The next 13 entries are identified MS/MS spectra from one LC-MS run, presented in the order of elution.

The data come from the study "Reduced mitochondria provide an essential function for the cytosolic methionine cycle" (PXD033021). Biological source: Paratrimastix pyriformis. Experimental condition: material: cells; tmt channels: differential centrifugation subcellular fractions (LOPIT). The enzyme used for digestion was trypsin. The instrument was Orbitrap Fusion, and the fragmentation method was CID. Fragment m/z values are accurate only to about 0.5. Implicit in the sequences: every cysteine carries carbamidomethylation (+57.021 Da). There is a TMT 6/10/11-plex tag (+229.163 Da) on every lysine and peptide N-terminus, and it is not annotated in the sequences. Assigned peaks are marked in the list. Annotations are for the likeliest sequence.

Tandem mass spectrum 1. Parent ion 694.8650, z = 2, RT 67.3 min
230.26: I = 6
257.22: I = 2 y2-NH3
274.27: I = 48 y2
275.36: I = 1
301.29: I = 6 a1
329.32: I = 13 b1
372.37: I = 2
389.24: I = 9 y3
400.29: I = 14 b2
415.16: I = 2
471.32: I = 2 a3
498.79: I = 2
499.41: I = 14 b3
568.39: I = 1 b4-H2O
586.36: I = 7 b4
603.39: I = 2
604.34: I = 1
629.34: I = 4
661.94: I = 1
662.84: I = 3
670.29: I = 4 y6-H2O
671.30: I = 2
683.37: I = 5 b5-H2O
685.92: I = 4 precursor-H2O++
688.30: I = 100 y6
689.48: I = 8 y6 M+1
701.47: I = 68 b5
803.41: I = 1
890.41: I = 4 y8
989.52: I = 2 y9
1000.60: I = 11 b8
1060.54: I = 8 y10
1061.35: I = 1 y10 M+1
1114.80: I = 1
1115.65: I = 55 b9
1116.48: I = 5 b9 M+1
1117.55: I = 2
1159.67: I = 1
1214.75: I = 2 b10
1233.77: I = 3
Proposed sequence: VAVSDPSDDVR
Confidence in the match: high, 99%
Competing matches: nothing close

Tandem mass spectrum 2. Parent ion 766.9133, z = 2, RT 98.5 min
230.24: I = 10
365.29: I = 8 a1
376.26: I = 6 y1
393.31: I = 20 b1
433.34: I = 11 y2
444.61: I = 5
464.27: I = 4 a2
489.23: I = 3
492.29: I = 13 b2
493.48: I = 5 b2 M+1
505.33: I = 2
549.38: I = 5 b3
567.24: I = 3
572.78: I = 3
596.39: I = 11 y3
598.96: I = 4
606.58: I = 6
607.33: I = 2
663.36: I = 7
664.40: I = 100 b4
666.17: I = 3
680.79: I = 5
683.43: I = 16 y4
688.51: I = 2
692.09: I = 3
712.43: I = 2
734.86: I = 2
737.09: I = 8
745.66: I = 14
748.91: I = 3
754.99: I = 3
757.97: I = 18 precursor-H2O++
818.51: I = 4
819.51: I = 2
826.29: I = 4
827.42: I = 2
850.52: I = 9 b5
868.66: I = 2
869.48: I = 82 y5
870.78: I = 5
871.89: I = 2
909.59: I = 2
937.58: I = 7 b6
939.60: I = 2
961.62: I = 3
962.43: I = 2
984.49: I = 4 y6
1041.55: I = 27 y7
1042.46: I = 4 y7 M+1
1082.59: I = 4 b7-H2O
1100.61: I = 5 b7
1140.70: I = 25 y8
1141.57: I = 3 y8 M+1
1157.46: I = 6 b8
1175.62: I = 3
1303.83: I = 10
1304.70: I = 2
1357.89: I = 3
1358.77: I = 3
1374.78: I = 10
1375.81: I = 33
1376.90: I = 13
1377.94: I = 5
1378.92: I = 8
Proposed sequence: YVGDWSYGK
Confidence in the match: high, 99%
Competing matches: nothing close

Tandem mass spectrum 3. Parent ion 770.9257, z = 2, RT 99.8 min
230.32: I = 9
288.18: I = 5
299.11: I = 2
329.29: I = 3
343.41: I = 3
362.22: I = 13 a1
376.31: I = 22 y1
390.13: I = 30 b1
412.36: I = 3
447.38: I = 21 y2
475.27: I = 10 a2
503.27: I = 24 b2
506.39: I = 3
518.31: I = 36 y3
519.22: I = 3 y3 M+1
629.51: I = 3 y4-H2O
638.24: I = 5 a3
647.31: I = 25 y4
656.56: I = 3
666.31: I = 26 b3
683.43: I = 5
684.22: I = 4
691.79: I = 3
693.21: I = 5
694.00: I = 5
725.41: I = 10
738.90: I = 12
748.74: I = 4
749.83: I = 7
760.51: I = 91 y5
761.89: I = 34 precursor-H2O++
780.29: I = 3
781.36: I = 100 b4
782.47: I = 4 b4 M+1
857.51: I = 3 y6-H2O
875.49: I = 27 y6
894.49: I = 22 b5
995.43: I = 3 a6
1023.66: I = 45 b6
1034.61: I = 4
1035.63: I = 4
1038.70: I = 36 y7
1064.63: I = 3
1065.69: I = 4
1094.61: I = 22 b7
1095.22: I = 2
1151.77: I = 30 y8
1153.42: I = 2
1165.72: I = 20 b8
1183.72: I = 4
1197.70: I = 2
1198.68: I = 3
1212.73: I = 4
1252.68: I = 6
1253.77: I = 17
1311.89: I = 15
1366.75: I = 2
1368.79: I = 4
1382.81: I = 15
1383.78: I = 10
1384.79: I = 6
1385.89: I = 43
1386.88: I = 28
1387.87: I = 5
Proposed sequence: CLYDLEAAK
Confidence in the match: high, 99%
Competing matches: nothing close

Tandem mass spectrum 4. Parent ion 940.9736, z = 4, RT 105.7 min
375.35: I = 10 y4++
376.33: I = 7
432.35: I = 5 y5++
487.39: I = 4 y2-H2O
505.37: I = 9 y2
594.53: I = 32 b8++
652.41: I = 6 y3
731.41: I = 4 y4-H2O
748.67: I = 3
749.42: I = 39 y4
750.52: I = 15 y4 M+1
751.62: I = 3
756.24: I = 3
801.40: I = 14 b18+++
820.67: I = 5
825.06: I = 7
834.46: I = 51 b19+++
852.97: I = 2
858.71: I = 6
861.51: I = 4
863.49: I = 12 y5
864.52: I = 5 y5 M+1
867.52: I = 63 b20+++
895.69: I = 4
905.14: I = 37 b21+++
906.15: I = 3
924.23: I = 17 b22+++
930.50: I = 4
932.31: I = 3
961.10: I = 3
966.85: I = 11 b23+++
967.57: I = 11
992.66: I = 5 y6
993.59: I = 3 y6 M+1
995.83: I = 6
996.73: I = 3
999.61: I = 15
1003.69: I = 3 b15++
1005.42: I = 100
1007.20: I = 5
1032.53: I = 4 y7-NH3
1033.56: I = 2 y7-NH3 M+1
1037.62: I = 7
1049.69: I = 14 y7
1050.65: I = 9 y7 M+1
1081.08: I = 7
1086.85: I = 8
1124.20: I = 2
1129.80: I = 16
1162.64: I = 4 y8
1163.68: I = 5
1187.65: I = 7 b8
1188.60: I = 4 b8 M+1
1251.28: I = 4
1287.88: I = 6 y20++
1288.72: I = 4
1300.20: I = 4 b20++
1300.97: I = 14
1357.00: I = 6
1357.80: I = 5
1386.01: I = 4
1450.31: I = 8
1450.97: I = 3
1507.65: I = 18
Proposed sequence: IRDAEEEDPIIEHNDHEEVVLGENPFEK
Confidence in the match: high, 99%
Competing matches: nothing close

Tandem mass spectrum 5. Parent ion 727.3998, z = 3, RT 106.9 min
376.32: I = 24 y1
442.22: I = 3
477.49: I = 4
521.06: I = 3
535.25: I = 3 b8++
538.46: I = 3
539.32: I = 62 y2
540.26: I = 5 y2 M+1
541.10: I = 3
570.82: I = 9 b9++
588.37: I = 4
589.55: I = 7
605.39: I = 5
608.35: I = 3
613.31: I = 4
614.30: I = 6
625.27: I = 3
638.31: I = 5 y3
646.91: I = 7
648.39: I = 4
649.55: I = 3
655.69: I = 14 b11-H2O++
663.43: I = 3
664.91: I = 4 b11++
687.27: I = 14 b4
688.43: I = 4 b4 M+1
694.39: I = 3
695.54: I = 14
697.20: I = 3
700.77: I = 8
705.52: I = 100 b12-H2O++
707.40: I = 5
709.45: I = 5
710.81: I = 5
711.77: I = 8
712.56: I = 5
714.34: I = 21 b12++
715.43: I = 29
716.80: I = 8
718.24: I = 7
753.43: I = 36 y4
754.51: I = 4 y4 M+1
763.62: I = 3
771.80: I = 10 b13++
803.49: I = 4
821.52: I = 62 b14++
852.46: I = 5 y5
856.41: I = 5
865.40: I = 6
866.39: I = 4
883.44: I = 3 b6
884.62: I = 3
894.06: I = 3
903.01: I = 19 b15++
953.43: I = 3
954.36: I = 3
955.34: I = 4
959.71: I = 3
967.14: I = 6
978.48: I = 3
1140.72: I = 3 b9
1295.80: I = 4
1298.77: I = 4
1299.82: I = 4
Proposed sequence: SEQIPVADASTVDVYK
Confidence in the match: high, 99%
Competing matches: nothing close

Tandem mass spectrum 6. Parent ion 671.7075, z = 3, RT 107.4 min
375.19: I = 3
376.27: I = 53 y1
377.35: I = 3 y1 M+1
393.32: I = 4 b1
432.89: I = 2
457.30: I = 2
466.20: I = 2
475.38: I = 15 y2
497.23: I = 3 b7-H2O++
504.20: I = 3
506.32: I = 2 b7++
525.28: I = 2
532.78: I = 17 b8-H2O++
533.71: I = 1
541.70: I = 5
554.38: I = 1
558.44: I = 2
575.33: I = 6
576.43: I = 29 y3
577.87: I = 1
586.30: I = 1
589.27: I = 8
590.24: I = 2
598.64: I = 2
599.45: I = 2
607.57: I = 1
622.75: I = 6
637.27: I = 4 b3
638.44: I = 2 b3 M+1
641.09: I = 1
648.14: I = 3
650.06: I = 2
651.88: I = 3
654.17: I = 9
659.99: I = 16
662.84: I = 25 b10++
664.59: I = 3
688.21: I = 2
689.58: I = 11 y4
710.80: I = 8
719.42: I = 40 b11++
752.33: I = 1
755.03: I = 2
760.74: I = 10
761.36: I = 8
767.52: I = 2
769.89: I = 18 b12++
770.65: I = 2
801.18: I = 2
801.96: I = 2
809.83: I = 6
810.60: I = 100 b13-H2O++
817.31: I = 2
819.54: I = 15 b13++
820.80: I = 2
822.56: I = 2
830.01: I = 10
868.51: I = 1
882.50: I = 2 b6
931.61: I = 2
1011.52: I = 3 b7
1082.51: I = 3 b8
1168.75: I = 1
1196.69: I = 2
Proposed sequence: YPFSGTEANQLTVK
Confidence in the match: high, 99%
Competing matches: nothing close

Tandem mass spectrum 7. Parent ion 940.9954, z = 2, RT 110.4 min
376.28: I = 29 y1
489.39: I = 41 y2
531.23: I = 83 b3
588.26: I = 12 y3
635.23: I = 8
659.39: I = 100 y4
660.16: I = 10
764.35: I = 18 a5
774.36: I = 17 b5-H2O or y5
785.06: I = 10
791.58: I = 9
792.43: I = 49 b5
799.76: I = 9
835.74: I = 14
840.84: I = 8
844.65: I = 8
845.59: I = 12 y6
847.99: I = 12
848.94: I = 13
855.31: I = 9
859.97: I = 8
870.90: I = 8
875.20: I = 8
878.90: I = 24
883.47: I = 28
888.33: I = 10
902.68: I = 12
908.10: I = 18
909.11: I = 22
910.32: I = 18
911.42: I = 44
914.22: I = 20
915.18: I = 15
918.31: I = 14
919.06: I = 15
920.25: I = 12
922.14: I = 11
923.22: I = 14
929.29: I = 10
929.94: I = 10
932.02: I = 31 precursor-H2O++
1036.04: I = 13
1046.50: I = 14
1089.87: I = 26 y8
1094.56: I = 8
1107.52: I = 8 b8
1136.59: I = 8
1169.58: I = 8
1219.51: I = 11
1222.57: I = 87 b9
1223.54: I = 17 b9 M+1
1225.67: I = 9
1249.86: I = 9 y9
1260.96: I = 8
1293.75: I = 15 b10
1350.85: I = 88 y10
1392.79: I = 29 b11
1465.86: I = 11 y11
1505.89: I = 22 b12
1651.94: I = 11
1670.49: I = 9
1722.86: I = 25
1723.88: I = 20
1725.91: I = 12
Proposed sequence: GEDTCFPADAVLK
Confidence in the match: high, 99%
Competing matches: nothing close

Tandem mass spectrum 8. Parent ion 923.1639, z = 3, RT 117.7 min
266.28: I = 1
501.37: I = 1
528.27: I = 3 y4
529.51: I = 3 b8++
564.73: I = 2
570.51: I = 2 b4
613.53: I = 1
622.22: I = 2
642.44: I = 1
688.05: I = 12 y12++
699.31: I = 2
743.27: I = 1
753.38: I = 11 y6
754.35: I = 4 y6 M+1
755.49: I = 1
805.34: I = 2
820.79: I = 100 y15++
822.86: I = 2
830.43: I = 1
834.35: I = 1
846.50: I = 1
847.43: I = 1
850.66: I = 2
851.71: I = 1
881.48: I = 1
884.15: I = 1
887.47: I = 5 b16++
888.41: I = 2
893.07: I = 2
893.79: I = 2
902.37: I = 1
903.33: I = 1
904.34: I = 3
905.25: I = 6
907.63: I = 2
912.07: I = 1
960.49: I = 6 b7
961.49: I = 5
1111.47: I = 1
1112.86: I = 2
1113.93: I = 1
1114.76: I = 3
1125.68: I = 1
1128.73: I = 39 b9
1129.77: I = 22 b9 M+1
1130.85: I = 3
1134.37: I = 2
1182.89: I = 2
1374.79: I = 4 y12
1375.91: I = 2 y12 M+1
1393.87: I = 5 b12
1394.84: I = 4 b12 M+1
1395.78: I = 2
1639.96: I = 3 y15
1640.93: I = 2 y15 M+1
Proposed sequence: VAAVEFNPAPPAPPADLQPQPQQR
Confidence in the match: fairly high, 90%
Competing matches: nothing close

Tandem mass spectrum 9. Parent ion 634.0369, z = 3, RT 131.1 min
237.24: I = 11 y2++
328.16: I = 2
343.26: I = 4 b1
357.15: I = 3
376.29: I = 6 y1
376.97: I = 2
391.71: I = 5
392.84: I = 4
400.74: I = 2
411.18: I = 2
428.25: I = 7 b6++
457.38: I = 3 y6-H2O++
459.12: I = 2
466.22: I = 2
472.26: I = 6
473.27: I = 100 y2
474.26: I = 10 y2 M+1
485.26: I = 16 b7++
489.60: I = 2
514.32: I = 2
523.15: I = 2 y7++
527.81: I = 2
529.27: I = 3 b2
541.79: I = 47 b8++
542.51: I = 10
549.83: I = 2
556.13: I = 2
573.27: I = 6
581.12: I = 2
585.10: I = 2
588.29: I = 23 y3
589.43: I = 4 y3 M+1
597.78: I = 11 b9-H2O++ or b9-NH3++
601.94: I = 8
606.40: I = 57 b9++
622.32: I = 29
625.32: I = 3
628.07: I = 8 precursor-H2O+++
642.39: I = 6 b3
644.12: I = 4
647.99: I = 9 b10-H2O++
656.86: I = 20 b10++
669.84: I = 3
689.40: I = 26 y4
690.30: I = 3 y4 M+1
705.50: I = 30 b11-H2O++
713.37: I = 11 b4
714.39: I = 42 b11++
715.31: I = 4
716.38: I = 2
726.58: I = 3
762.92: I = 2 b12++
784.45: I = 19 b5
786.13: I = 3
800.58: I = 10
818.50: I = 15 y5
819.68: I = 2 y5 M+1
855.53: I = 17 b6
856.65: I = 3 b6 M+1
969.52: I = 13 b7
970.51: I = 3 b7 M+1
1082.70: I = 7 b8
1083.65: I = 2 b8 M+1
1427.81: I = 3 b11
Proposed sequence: IWLAAANLETDPK
Confidence in the match: high, 99%
Competing matches: nothing close

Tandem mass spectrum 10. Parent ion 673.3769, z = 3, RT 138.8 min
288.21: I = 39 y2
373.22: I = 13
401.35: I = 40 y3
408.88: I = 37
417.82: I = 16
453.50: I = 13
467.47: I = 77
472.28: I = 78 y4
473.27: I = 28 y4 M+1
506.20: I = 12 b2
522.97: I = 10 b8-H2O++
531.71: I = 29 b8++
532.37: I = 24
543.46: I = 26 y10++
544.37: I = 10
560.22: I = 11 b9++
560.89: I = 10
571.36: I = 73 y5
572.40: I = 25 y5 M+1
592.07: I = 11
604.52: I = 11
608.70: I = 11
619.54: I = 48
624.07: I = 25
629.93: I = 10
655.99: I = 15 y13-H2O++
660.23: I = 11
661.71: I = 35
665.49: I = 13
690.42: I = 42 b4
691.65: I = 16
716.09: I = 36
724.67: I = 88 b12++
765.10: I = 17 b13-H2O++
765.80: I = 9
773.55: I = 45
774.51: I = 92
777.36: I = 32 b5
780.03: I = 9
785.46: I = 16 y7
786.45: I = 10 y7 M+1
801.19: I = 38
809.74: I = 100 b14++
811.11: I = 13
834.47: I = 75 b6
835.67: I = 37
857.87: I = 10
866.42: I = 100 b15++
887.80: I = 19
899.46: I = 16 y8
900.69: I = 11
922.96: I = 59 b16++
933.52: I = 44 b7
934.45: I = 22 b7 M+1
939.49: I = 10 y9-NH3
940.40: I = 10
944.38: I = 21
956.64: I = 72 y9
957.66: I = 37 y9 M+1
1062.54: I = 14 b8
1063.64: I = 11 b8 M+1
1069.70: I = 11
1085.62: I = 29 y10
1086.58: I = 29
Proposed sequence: EFIASGVEGNDVVALLR
Confidence in the match: high, 99%
Competing matches: nothing close

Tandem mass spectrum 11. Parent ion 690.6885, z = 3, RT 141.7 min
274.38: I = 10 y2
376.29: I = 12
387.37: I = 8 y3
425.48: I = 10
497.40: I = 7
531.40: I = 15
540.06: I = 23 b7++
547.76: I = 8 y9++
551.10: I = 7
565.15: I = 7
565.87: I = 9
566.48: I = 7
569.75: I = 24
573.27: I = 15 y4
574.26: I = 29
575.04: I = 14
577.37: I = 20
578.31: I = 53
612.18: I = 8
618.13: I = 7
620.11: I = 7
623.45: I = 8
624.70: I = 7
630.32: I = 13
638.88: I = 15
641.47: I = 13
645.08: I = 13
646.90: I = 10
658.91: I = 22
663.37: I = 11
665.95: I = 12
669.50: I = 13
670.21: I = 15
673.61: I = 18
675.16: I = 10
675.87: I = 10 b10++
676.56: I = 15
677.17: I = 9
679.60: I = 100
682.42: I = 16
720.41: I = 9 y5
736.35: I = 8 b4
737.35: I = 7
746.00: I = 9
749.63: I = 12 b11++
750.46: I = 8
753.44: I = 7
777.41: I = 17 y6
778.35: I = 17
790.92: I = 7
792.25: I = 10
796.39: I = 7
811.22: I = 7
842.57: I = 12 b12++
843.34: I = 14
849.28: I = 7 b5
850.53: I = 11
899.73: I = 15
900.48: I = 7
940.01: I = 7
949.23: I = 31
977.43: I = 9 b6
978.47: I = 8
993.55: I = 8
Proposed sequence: EDFDLQTSQGFWLVR
Confidence in the match: fairly high, 90%
Competing matches: nothing close

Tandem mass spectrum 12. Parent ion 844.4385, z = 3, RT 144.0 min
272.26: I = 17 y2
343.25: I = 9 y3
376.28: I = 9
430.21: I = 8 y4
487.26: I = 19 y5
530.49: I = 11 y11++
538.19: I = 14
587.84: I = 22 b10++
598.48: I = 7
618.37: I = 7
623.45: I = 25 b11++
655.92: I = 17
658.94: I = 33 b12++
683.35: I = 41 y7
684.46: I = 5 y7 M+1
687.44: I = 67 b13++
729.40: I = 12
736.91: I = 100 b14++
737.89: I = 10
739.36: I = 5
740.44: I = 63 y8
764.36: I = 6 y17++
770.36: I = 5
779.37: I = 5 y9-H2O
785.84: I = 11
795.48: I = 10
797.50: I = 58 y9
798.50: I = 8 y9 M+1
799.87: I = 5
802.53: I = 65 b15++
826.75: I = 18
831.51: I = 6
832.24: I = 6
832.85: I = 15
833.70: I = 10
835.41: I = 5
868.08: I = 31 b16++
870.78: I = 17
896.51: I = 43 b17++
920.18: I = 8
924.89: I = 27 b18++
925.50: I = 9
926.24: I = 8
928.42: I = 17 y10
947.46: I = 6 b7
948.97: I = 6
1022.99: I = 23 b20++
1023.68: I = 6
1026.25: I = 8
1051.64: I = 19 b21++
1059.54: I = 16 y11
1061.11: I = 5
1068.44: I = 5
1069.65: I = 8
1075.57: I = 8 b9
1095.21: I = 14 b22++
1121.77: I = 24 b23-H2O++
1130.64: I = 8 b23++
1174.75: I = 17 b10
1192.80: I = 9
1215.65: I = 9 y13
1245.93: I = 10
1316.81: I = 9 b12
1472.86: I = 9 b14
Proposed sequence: MLSESAVGAVAAGVMMGGPVGSAPR
Confidence in the match: high, 99%
Competing matches: nothing close

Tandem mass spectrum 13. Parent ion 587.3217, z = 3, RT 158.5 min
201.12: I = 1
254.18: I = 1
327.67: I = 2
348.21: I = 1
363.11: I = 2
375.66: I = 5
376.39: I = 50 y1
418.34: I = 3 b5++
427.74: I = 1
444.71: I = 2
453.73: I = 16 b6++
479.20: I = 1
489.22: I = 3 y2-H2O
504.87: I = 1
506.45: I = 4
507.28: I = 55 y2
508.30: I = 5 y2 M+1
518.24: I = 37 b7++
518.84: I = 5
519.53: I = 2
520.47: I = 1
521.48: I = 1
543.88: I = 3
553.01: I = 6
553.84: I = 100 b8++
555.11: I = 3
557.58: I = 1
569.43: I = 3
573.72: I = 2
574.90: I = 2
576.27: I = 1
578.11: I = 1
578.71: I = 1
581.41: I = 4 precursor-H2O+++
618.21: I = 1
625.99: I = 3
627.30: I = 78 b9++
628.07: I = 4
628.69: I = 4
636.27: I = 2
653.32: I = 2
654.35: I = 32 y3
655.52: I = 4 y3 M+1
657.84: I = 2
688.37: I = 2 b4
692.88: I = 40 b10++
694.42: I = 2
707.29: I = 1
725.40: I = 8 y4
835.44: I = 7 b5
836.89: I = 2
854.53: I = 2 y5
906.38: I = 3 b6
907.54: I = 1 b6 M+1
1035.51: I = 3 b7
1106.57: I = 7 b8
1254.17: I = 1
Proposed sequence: VPFDFAEAFMK
Confidence in the match: high, 99%
Competing matches: nothing close